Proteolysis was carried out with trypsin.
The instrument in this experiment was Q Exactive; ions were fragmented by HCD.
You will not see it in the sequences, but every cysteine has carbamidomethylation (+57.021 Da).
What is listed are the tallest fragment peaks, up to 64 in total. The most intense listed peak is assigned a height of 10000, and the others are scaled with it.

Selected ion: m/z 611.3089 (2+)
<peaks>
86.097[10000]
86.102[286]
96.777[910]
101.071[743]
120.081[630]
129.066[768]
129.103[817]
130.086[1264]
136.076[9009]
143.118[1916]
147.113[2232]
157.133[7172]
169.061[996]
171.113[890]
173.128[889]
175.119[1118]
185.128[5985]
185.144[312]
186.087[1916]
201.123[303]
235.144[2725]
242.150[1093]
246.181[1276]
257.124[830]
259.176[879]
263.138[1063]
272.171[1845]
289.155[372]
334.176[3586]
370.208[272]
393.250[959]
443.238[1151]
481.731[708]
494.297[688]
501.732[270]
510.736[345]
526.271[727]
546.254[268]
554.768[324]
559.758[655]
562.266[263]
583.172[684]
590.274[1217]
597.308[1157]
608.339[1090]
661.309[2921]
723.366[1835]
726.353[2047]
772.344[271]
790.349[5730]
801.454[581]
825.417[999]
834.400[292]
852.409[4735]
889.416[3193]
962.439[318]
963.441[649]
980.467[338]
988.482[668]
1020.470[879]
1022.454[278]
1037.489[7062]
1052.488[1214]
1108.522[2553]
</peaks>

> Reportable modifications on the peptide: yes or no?
Nope.

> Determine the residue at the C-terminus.
Lysine, i.e. K.

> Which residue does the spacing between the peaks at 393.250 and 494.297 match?
The gap is 101.047, which matches threonine (T), residue mass 101.048.

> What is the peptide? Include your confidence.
{"LAGQEDNTFVK": "very high, 99%"}

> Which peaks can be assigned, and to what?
[(147.113, "y(1)"), (246.181, "y(2)"), (393.250, "y(3)"), (494.297, "y(4)"), (608.339, "y(5)"), (723.366, "y(6)"), (852.409, "y(7)"), (980.467, "y(8)"), (1037.489, "y(9)"), (1108.522, "y(10)"), (554.768, "y(10) 2+"), (185.128, "b(2)"), (242.150, "b(3)"), (370.208, "b(4)"), (129.103, "y(1)-H2O"), (130.086, "y(1)-NH3"), (834.400, "y(7)-H2O"), (963.441, "y(8)-NH3"), (481.731, "y(8)-H2O 2+"), (1020.470, "y(9)-NH3"), (510.736, "y(9)-NH3 2+"), (546.254, "y(10)-NH3 2+"), (157.133, "a(2)"), (129.066, "int AG"), (186.087, "int GQ"), (257.124, "int AGQ"), (86.097, "immonium L/I"), (101.071, "immonium Q"), (120.081, "immonium F")]
Another precursor seems to contribute: GLYVEAM[Oxidation]GNPR, 2+, precursor 611.80. Ions: b(2) 171.113, y(1) 175.119, y(2) 272.171, b(3) 334.176, y(4) 443.238, y(5) 590.274, y(6) 661.309, y(7) 790.349, y(8) 889.416, y(9) 1052.488